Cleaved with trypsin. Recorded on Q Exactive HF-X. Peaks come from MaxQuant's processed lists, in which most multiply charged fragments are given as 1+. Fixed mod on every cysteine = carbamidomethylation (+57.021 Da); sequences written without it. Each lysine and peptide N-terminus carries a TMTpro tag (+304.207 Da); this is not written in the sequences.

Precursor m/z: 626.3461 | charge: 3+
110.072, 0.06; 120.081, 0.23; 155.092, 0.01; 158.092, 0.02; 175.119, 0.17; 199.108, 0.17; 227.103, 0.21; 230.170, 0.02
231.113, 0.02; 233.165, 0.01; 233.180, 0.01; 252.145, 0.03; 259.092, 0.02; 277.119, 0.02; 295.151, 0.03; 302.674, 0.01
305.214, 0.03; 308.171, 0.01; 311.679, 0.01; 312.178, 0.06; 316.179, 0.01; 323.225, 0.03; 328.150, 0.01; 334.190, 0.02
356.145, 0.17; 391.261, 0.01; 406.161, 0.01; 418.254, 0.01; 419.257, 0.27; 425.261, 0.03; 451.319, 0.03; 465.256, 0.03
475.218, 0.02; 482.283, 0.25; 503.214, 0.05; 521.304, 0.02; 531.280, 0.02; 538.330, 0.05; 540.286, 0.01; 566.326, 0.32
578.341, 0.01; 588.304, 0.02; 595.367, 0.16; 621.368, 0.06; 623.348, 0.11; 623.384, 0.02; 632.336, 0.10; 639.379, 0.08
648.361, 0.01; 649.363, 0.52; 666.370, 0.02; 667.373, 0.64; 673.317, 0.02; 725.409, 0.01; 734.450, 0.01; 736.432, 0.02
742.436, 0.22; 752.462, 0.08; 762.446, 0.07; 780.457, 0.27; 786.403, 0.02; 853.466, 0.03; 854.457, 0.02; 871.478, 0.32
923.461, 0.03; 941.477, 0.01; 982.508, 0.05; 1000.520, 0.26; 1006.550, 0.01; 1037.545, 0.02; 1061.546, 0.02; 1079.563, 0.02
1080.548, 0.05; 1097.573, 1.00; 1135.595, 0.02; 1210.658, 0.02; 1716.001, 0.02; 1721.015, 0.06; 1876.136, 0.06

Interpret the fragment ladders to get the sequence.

The precursor, m/z 626.3461 with charge state 3+, has neutral mass 1876.016 Da.

The y ions, taken from the C-terminus, build up from water plus a proton (19.018):
y1 175.119: +156.101 = R
y2 312.178: +137.059 = H
y3 425.261: +113.083 = L/I
y4 482.283: +57.022 = G
y5 595.367: +113.084 = L/I
y6 742.436: +147.069 = F
y7 871.478: +129.042 = E
y8 1000.520: +129.042 = E
y9 1097.573: +97.053 = P
y10 1210.658: +113.085 = L/I
Between the last y ion and the whole peptide (MH+): 666.37 = an unassigned stretch

b ions in order from the N-terminus, measured from a proton (1.007):
b1 419.257: +418.250 = N with the terminal +304.21
b2 566.326: +147.069 = F
b3 667.373: +101.047 = T
b4 780.457: +113.084 = L/I
b6 1006.550: +226.093 = tentatively E + P, order unknown
b7 1135.595: +129.045 = E

matched_peptide = NFTIPEEFLGIHR; calculated_mass = 1876.017 Da. The mass differences alone cannot distinguish L from I.

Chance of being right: 99%
Peak identities:
1097.573  y9
667.373  b3
649.363  b3-H2O
566.326  b2
871.478  y7
419.257  b1
780.457  b4
1000.520  y8
482.283  y4
120.081  Imm-F
742.436  y6
227.103  internal PE
356.145  internal PEE
199.108  internal PE-CO
175.119  y1
595.367  y5
752.462  a4
639.379  a3
762.446  b4-H2O
110.072  Imm-H
312.178  y2
538.330  a2
503.214  internal PEEF
1080.548  y9-NH3
982.508  y8-H2O
295.151  y2-NH3
305.214  whole tag
853.466  y7-H2O
425.261  y3
465.256  y4-NH3
1210.658  y10
1135.595  b7
1079.563  y9-H2O
673.317  internal PEEFLG
259.092  internal EE
277.119  internal EF
158.092  y1-NH3
854.457  y7-NH3
391.261  a1
540.286  y9-H2O++
578.341  y5-NH3
725.409  y6-NH3
308.171  internal GIH
406.161  internal EEF
1006.550  b6